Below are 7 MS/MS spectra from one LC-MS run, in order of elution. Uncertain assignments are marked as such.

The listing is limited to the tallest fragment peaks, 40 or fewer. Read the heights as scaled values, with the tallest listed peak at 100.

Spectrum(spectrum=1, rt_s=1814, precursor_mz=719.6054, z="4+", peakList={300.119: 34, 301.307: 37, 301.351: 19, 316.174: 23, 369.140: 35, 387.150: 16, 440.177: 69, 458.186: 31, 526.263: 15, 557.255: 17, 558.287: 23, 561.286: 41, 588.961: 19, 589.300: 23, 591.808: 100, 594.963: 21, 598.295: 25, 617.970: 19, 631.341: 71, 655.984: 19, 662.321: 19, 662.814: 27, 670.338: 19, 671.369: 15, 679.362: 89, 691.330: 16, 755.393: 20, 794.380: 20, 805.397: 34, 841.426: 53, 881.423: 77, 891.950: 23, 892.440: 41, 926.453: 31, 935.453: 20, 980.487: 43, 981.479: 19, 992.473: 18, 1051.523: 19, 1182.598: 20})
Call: RPTPAFHSSRTSLAGDTSNSSSPASTGAK (confidence 90%)
Peaks accounted for: y7 = 631.341, y7++ = 316.174, y9 = 805.397, y10 = 892.440, b9 = 981.479, b14++ = 755.393, b16++ = 841.426, b16+++ = 561.286, b17++ = 891.950, b17+++ = 594.963, b18++ = 935.453, b19++ = 992.473, b18-H2O++ = 926.453

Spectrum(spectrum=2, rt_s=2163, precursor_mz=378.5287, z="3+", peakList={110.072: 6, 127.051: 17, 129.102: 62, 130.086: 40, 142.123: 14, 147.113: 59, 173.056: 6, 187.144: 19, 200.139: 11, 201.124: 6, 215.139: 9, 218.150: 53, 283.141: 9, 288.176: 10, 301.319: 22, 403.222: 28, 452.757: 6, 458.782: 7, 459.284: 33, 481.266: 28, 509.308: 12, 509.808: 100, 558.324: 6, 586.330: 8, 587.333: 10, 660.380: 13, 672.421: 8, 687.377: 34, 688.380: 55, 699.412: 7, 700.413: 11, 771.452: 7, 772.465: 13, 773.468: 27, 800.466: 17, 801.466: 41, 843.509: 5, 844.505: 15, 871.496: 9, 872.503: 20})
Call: GDGVTEIRMR (confidence 80%)
Peaks accounted for: y4++ = 288.176, y6++ = 403.222, y7++ = 452.757, y8++ = 481.266, b2 = 173.056, y4-NH3 = 558.324

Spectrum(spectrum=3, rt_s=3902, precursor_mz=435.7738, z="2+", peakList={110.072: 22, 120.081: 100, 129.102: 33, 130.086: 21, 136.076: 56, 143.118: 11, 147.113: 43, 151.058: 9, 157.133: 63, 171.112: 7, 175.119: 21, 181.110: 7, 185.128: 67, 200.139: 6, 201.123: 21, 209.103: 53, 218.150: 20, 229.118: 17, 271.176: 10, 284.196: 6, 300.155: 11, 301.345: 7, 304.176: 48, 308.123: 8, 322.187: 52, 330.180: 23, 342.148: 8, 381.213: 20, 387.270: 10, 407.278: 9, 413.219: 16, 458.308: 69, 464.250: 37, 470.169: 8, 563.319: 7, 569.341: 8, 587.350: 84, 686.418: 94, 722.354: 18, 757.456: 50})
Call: LAVEAVLR (confidence 95%)
Peaks accounted for: y1 = 175.119, y3 = 387.270, y4 = 458.308, y5 = 587.350, y6 = 686.418, y7 = 757.456, b2 = 185.128, b3 = 284.196, y2-NH3 = 271.176, y5-H2O = 569.341, a2 = 157.133, internal AV-CO = 143.118, internal AV = 171.112, internal VE-CO = 201.123, internal VE = 229.118, internal AVE = 300.155

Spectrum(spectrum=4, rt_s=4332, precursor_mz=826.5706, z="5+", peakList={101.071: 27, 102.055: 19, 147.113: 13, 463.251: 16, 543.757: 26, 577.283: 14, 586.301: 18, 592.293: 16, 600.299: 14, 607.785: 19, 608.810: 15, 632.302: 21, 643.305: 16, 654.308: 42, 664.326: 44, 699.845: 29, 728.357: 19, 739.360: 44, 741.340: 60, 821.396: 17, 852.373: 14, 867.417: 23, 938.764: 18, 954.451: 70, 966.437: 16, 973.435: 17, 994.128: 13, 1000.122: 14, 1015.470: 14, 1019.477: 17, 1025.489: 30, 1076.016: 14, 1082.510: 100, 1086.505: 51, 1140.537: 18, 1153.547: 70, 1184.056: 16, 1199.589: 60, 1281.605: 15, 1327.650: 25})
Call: TGTLTQNRMTVAHM(ox)WFDNQIHEADTTEDQSGTSFDK (confidence 30%); alternatively TGTLTQNRM(ox)TVAHMWFDNQIHEADTTEDQSGTSFDK (confidence 30%)
Peaks accounted for (top candidate): y1 = 147.113, y6 = 654.308, y7 = 741.340, b24+++ = 938.764, y8-NH3 = 852.373, imm(Q) = 101.071, imm(E) = 102.055

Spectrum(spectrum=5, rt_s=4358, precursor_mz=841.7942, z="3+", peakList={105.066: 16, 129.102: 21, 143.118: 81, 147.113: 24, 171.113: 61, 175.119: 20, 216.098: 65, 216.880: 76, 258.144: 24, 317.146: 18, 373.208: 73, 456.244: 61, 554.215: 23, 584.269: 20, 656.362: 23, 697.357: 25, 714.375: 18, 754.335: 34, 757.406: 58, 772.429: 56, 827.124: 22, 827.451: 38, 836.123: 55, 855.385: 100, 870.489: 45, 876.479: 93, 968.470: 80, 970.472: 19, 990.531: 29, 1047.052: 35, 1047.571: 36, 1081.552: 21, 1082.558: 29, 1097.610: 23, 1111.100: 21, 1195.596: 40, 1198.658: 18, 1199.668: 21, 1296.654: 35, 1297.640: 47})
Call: ATIQGVLRAGSQLRNADVELQQR (confidence 60%)
Peaks accounted for: y1 = 175.119, y6 = 772.429, b17++ = 876.479, b19++ = 990.531, b21++ = 1111.100, y19-NH3++ = 1047.052, parent-NH3+++ = 836.123

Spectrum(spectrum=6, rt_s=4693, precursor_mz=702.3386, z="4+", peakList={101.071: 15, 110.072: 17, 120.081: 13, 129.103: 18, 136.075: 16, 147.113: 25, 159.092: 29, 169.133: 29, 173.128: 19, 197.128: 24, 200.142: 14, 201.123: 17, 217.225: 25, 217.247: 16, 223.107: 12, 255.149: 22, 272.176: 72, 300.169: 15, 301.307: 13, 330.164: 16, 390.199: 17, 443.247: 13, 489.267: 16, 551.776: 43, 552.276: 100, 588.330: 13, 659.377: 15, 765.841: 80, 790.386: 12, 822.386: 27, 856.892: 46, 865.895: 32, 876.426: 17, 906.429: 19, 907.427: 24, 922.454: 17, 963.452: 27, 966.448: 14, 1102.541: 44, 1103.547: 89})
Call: (ac)-AGRTMQAARCPTDELSLSNCAVVNEK (confidence 90%)
Peaks accounted for: y1 = 147.113, y3 = 390.199, y4 = 489.267, y5 = 588.330, y6 = 659.377, y8 = 876.426, y9 = 963.452, b14++ = 765.841, b15++ = 822.386, b16++ = 865.895, b17++ = 922.454, y1-H2O = 129.103, b16-H2O++ = 856.892, internal ELS = 330.164, internal ELSL = 443.247, imm(Q) = 101.071

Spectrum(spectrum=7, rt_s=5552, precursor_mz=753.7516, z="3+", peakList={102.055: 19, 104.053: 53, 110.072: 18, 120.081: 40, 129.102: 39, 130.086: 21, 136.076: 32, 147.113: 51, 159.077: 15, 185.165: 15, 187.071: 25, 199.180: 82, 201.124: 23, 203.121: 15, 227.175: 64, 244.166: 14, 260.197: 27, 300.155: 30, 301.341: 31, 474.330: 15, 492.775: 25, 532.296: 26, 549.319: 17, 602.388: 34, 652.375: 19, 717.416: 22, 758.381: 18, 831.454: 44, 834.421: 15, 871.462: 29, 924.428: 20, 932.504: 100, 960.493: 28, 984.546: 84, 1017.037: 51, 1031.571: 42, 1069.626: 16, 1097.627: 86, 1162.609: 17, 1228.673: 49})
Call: ILLSSGRDAALMVTNDGATILK (confidence 99%)
Peaks accounted for: y1 = 147.113, y2 = 260.197, y4 = 474.330, y6 = 602.388, y7 = 717.416, y8 = 831.454, y9 = 932.504, y10 = 1031.571, y11 = 1162.609, y19++ = 960.493, y20++ = 1017.037, b2 = 227.175, b10 = 984.546, b10++ = 492.775, b11 = 1097.627, b11++ = 549.319, b12 = 1228.673, y1-H2O = 129.102, y1-NH3 = 130.086, y15-NH3++ = 758.381, a2 = 199.180, internal DA-CO = 159.077, internal DA = 187.071, internal LS = 201.124, imm(M) = 104.053

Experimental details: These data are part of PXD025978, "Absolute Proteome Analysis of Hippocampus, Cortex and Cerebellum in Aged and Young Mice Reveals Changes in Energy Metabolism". Sample species: Mus musculus. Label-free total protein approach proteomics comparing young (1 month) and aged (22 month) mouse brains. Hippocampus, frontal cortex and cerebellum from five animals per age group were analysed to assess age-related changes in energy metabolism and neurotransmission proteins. Recorded for this sample: strain: C57BL/10J; extract: SDS lysate, MED FASP LysC and trypsin digest. Digested with trypsin. Spectra from Q Exactive HF, fragmentation method HCD.